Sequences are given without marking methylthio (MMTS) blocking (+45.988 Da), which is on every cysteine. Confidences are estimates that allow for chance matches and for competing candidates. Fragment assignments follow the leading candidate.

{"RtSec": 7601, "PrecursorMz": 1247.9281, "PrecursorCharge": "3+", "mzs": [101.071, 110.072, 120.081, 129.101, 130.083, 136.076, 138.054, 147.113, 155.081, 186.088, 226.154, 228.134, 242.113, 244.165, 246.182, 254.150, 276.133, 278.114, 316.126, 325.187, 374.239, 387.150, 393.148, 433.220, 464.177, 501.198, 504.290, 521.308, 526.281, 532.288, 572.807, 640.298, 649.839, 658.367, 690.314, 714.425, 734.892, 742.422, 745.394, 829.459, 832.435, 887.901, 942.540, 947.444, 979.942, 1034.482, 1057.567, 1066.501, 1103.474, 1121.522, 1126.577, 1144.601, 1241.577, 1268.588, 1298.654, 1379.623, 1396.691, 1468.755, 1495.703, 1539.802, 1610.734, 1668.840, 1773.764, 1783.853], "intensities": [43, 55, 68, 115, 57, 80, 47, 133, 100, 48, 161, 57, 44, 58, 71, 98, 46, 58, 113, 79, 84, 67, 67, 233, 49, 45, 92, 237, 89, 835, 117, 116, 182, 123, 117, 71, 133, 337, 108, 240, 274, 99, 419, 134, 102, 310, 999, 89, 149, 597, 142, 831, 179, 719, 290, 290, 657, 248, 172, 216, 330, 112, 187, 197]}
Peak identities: none
ID: not identified
Precursor neutral mass: 3740.762 Da

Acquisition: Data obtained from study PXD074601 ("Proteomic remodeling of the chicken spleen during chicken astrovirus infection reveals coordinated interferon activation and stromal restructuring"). This sample is of Gallus gallus origin. Recorded for this sample: strain: specific-pathogen-free White Leghorn; material: spleen; time: 4 days post-infection. Enzyme used for proteolysis: trypsin. Instrument = Q Exactive.